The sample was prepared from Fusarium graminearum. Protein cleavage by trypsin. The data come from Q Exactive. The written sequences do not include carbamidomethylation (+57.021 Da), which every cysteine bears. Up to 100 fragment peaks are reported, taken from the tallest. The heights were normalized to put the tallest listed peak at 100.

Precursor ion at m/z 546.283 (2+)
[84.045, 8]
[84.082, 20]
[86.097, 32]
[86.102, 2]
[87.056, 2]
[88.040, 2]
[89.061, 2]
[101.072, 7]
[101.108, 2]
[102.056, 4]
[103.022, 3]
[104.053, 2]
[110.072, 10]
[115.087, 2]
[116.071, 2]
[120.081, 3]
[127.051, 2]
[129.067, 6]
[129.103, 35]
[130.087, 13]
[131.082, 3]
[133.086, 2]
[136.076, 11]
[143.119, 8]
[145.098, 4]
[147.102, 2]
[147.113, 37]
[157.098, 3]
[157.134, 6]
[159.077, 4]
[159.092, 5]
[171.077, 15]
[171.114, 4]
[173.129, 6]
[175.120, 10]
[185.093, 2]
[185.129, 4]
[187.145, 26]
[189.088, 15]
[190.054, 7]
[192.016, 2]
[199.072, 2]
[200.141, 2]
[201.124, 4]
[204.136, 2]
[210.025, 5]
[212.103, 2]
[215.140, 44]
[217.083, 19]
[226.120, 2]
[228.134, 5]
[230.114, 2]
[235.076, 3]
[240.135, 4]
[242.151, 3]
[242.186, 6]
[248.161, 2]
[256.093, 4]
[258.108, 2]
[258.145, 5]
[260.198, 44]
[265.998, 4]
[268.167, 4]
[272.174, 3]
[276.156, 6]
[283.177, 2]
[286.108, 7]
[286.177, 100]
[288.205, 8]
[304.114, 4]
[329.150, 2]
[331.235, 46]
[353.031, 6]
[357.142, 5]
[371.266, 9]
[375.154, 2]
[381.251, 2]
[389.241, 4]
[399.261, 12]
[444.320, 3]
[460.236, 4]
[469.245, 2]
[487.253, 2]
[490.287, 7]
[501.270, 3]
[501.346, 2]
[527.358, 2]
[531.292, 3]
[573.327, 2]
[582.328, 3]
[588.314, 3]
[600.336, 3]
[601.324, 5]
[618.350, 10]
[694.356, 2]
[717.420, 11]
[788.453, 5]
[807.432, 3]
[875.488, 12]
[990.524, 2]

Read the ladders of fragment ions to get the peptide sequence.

The uncharged mass of the precursor at m/z 546.283 (2+) is 1090.551 Da.

Reading the y ions from the C-terminus, with water plus a proton (19.018) as the start:
y1 147.113: +128.095 = K
y2 276.156: +129.043 = E
y3 389.241: +113.085 = L/I
y4 490.287: +101.046 = T
y5 618.350: +128.063 = Q
y6 717.420: +99.070 = V
y7 788.453: +71.033 = A
y8 875.488: +87.035 = S
y9 990.524: +115.036 = D
Last y -> MH+ (whole peptide): 101.03 = T

Reading the b ions from the N-terminus, with a proton (1.007) as the start:
b2 217.083: +216.076 = a gap that could be D + T, or E + S
b3 304.114: +87.031 = S
b4 375.154: +71.040 = A

It matches TDSAVQTIEK, which is 1090.551 Da by calculation. The mass differences alone cannot distinguish L from I.

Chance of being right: 99%
What each peak is:
  147.11 y1
  276.16 y2
  389.24 y3
  490.29 y4
  618.35 y5
  717.42 y6
  788.45 y7
  875.49 y8
  990.52 y9
  217.08 b2
  304.11 b3
  375.15 b4
  129.10 y1-H2O
  130.09 y1-NH3
  258.15 y2-H2O
  600.34 y5-H2O
  601.32 y5-NH3
  487.25 y9-NH3^2
  199.07 b2-H2O
  286.11 b3-H2O
  357.14 b4-H2O
  189.09 a2
  84.05 imm E-H2O
  84.08 imm K-NH3
  86.10 imm L/I
  88.04 imm D
  101.07 imm Q
  101.11 imm K
  102.06 imm E